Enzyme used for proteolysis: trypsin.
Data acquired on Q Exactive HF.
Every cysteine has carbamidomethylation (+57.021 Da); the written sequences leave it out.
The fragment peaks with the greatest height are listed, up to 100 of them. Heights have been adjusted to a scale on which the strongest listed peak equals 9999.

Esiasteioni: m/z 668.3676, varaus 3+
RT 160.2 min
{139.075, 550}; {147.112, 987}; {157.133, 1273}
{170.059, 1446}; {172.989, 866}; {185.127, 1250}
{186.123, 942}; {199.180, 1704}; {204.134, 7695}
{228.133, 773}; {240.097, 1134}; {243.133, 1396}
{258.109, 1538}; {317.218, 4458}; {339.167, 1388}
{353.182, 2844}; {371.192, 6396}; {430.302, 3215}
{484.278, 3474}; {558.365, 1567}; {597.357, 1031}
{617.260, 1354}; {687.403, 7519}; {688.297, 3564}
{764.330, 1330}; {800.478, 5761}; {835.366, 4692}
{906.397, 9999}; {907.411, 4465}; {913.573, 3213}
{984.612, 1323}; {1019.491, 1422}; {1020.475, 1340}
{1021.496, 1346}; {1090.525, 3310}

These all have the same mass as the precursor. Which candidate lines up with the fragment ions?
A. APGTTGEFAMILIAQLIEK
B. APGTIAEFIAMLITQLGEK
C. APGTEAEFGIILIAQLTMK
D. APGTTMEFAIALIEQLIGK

D, which is APGTTMEFAIALIEQLIGK.

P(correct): 0.99
Identified fragments:
147.112  y1
204.134  y2
317.218  y3
430.302  y4
558.365  y5
687.403  y6
800.478  y7
913.573  y8
984.612  y9
688.297  b7
835.366  b8
906.397  b9
1019.491  b10
1090.525  b11
186.123  y2-H2O
157.133  internal-AI-CO
185.127  internal-AI
240.097  internal-EQ-H2O
243.133  internal-IE
258.109  internal-EQ
353.182  internal-IEQ-H2O
371.192  internal-IEQ
484.278  internal-LIEQ
617.260  internal-PGTTME